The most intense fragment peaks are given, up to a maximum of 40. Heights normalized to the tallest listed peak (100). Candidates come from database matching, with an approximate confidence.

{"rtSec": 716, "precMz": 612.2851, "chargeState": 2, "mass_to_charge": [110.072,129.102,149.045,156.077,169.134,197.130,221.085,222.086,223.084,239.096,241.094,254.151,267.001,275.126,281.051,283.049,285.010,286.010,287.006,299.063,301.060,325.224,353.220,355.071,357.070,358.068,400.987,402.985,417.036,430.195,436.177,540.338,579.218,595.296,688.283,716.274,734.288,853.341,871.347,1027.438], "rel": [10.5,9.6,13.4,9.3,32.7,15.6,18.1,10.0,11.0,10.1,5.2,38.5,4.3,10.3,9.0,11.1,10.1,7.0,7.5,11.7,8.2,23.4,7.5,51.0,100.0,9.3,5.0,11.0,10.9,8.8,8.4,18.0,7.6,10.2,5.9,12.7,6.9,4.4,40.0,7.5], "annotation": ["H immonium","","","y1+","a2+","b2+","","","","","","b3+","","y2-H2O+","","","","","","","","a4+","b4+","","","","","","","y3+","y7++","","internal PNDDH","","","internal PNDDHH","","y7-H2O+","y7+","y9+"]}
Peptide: PVGVPNDDHHH
Probability correct: 99%
Modified residues: none
Calculated monoisotopic mass: 1222.5479 Da
Precursor error: +6.3 ppm
Matched intensity: 39%
Bond coverage: 5 of 10
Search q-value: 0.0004
Species: Saccharomyces cerevisiae
Neutral mass: 1222.556 Da
Cleavage: one end was not made by the enzyme
Stretches of unproven order: P1-V2, P5-D8

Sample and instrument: Taxonomy: Saccharomyces cerevisiae. The enzyme used for digestion was trypsin. How were the ions fragmented? By HCD.